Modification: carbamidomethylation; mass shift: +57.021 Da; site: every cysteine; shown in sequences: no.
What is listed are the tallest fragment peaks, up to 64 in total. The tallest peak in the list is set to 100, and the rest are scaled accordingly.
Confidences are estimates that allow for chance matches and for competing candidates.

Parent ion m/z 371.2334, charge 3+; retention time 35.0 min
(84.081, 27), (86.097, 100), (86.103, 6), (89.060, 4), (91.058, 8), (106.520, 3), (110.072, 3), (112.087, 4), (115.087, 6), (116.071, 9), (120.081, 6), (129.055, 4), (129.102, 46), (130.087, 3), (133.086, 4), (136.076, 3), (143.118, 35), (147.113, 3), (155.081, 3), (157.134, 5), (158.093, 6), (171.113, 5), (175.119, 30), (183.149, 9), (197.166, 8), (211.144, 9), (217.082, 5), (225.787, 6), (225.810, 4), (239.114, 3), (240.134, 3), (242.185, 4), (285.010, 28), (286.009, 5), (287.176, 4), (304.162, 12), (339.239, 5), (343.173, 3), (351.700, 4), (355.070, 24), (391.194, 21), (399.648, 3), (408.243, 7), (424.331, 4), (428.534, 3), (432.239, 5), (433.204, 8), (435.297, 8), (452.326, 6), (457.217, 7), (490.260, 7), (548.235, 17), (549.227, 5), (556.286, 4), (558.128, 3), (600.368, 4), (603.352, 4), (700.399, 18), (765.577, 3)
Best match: GLIKPLVSER (prob. 99%)
Monoisotopic mass: 1110.6761 Da
Precursor mass error: +2.0 ppm
Observed mass: 1110.678 Da
Order not fixed by the main ion series: G1-L2, I3-K4
Assignments:
  175.119 y1
  304.162 y2
  391.194 y3
  490.260 y4
  603.352 y5
  700.399 y6
  171.113 b2
  158.093 y1-17
  143.118 a2
  84.081 imm K-17
  86.097 imm L/I
  112.087 imm R-17
Further peaks fit a co-eluting peptide: KLPLIDEER/3 at m/z 371.55, with b2 242.185, b3 339.239, y3 433.204, b4 452.326, y4 548.235

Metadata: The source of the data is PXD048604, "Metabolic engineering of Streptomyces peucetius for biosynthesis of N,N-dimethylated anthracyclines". Material from Streptomyces peucetius subsp. caesius was analysed. Cleavage enzyme: trypsin. MS2 spectra: HCD, acquired on Q Exactive HF.